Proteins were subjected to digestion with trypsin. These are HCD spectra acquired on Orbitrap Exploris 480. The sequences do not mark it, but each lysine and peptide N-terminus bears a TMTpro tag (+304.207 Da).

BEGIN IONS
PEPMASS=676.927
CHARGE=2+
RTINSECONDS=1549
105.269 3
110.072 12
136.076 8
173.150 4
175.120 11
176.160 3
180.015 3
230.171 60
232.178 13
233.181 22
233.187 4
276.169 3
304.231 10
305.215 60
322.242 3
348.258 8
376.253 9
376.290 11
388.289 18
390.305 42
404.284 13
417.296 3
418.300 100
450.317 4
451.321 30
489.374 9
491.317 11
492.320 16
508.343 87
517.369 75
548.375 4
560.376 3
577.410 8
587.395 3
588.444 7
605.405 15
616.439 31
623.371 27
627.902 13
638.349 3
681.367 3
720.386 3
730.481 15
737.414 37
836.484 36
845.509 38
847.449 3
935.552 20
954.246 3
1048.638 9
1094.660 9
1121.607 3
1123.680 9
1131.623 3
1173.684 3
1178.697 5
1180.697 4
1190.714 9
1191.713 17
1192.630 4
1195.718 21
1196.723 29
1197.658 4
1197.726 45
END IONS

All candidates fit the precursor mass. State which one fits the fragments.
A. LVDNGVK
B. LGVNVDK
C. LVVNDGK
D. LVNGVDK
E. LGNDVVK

C
A count of matched b and y ions gives 5 for A, 3 for B, 11 for C, 5 for D and 3 for E.

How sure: confident
Peak identities: 451.321 = y1 +K | 508.343 = y2 +G | 623.371 = y3 +D | 737.414 = y4 +N | 836.484 = y5 +V | 935.552 = y6 +V | 418.300 = b1 +L | 517.369 = b2 +V | 616.439 = b3 +V | 730.481 = b4 +N | 845.509 = b5 +D | 491.317 = y2-NH3 | 720.386 = y4-NH3 | 390.305 = a1 | 489.374 = a2 | 588.444 = a3 | 305.215 = tag ion